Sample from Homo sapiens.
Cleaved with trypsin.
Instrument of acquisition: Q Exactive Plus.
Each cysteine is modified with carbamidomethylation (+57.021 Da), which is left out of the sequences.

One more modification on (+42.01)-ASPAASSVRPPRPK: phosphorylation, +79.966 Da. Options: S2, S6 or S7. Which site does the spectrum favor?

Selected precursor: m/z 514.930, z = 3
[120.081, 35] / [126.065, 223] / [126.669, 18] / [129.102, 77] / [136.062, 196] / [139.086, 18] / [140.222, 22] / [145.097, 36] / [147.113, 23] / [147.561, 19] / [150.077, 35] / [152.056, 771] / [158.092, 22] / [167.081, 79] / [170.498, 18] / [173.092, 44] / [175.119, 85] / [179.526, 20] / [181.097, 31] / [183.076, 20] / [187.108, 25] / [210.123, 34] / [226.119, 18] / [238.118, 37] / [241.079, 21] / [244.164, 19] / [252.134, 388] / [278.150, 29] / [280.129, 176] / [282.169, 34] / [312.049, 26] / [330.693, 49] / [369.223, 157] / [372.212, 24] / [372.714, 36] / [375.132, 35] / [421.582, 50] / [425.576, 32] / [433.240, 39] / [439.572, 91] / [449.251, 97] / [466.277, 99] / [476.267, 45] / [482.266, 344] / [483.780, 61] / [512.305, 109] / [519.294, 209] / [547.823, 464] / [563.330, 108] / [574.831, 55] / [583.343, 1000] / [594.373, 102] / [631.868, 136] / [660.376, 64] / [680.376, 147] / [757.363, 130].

Modified at S2: (+42.01)-AS(+79.97)PAASSVRPPRPK. The assignment to S2 agrees with y10 2+ at 547.823, y11 2+ at 583.343 and y12 2+ at 631.868, while the assignment to S6 does not. Evidence: y10 2+ at 547.823, y11 2+ at 583.343 and y12 2+ at 631.868. Fits S2. Does not fit S7.

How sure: 99%
Interpreted peaks: 129.102 y1-H2O | 147.113 y1 | 183.076 b2-H3PO4 | 244.164 y2 | 280.129 b3-H3PO4 | 421.582 y12 3+ | 482.266 prec-H3PO4 3+ | 512.305 y9 2+ | 547.823 y10 2+ | 574.831 y11-NH3 2+ | 583.343 y11 2+ | 594.373 y5 | 631.868 y12 2+